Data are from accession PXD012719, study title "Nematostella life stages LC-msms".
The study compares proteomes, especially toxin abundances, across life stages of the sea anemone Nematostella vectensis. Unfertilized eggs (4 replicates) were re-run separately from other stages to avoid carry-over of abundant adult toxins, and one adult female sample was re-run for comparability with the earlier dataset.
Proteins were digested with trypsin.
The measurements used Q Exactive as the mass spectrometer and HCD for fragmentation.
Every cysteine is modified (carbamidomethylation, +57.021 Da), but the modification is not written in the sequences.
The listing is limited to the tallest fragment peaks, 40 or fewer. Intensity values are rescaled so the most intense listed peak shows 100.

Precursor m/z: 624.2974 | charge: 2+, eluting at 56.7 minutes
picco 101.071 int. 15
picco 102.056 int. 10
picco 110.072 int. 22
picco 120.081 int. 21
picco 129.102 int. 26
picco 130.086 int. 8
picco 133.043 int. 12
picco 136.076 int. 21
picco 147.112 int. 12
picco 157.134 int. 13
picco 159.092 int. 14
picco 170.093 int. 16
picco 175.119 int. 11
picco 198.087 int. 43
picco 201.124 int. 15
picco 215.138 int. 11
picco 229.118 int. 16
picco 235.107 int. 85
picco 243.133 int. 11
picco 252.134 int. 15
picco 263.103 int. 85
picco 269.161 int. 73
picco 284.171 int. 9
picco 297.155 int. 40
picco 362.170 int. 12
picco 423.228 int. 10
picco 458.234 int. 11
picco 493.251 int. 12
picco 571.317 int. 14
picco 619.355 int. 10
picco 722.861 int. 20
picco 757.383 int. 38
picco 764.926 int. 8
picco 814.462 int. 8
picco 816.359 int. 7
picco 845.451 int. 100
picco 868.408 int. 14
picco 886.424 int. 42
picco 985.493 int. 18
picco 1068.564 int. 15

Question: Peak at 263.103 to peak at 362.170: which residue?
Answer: Delta = 99.067; match: valine (V) (residue mass 99.068).

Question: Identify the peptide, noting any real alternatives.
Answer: DFVEGEISSHK (confident)

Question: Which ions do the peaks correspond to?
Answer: {"immonium E": 102.056, "immonium H": 110.072, "immonium F": 120.081, "y1-H2O": 129.102, "y1-NH3": 130.086, "y1": 147.112, "int IS": 201.124, "int EI-CO": 215.138, "int VE": 229.118, "a2": 235.107, "int EI": 243.133, "b2": 263.103, "y2": 284.171, "b3": 362.170, "y4": 458.234, "y9²⁺": 493.251, "y5": 571.317, "y7": 757.383, "y8-H2O": 868.408, "y8": 886.424, "y9": 985.493}

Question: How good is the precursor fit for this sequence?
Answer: With a calculated m/z of 624.2988, the error comes to -2.2 ppm.

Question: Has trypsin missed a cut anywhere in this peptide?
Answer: Missed cleavages: none.